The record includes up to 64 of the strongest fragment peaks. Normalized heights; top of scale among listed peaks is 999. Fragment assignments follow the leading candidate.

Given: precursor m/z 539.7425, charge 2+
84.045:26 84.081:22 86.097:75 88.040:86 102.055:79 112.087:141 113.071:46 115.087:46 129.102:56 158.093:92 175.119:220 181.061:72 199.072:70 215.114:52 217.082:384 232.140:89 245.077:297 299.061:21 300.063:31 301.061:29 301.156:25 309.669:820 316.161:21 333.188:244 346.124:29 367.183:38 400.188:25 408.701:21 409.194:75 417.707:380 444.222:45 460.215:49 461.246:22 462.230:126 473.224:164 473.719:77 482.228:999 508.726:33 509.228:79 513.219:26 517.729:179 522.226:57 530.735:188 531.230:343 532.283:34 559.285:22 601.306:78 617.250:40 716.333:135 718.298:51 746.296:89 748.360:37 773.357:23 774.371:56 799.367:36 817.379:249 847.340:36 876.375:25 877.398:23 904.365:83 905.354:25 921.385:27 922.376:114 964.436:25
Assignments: 175.12 [y1]; 232.14 [y2]; 333.19 [y3]; 462.23 [y4]; 309.67 [y5^2]; 367.18 [y6^2]; 417.71 [y7^2]; 482.23 [y8^2]; 245.08 [b2]; 346.12 [b3]; 617.25 [b5]; 746.30 [b6]; 847.34 [b7]; 904.37 [b8]; 158.09 [y1-17]; 215.11 [y2-17]; 316.16 [y3-17]; 444.22 [y4-18]; 601.31 [y5-17]; 301.16 [y5-17^2]; 716.33 [y6-17]; 817.38 [y7-17]; 408.70 [y7-18^2]; 409.19 [y7-17^2]; 473.22 [y8-18^2]; 473.72 [y8-17^2]; 88.04 [a1]; 217.08 [a2]; 718.30 [a6]; 876.38 [a8]; 530.74 [prec-18^2]; 531.23 [prec-17^2]; 84.05 [Imm-E-18]; 102.06 [Imm-E]; 112.09 [Imm-R-17]
Candidate: DETDRETGR [0.99]
Calculated mass: 1077.4687 Da
Mass error: +1.6 ppm
Explained intensity: 81%
Cleavages seen: 8 of 8
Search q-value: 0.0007
Order taken from the database: none

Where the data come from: organism=Arabidopsis thaliana. Sample conditions: material: seedlings; time: 8 days growth, 6 h biotin labelling; medium: liquid medium; extract: streptavidin-purified biotinylated proteins, on-bead trypsin digest. Protein cleavage by trypsin. Acquired on Q Exactive Plus.